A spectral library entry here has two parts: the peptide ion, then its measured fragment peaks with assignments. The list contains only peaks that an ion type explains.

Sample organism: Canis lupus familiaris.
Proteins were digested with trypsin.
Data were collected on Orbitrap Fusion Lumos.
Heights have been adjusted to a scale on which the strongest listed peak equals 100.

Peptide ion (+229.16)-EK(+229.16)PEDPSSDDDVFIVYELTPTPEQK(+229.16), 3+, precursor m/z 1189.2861
230.1702: 14.44 = cleaved tag
365.7185: 6.05 = y4++
376.2753: 13.28 = y1+
504.3336: 17.61 = y2+
617.2058: 8.12 = int PSSDDD
716.4711: 9.40 = b2+
730.4302: 41.09 = y4+
779.8895: 11.96 = b10++
828.3931: 6.17 = b11-H2O++
831.4823: 6.88 = y5+
928.5304: 44.78 = y6+
942.5684: 6.45 = b4+
1029.5757: 15.04 = y7+
1057.5935: 100.00 = b5+
1142.6653: 8.83 = y8+
1434.7656: 6.73 = y10+
1673.7942: 92.09 = b11+
1772.8625: 67.63 = b12+
1919.9288: 50.68 = b13+
2033.0153: 23.18 = b14+
Confidence in the match: 0.99

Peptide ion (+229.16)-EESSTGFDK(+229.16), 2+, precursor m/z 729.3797
230.1693: 100.00 = cleaved tag
359.2120: 32.69 = b1+
376.2747: 80.37 = y1+
460.2579: 16.60 = a2+
488.2530: 25.54 = b2+
491.3029: 13.73 = y2+
695.3896: 18.46 = y4+
720.3768: 12.76 = precursor-H2O++
763.3701: 14.29 = b5+
820.3881: 19.80 = b6+
967.4536: 15.66 = b7+
970.5089: 11.24 = y7+
1082.4803: 54.25 = b8+
1099.5500: 17.87 = y8+
Confidence in the match: 0.99

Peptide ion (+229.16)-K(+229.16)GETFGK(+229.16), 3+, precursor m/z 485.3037
120.0806: 5.97 = immonium F
230.1698: 100.00 = cleaved tag
294.2167: 7.75 = b1++
376.2757: 27.78 = y1+
387.2498: 40.51 = b3++
433.2972: 41.61 = y2+
437.7736: 20.97 = b4++
539.8198: 13.78 = b6++
580.3648: 32.68 = y3+
587.4298: 6.08 = b1+
681.4149: 32.50 = y4+
745.4974: 29.89 = a3+
773.4952: 6.42 = b3+
867.4789: 33.72 = y6+
874.5372: 6.69 = b4+
1078.6271: 9.14 = b6+
Confidence in the match: 0.95

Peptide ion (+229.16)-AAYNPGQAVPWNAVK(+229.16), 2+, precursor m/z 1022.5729
230.1697: 52.88 = cleaved tag
283.1406: 11.51 = int PGQ
301.2065: 13.85 = b1+
354.1770: 18.65 = int PGQA
372.2446: 36.89 = b2+
376.2755: 36.18 = y1+
453.2427: 9.11 = int PGQAV
469.2208: 16.03 = int PWNA
475.3432: 16.04 = y2+
507.3132: 14.76 = a3+
535.3087: 30.66 = b3+
546.3813: 17.90 = y3+
621.3574: 16.65 = y9++
649.3502: 56.98 = b4+
660.4246: 11.90 = y4+
931.4832: 15.21 = b7+
943.5567: 100.00 = y6+
1002.5215: 33.42 = b8+
1101.5826: 15.60 = b9+
Confidence in the match: 0.99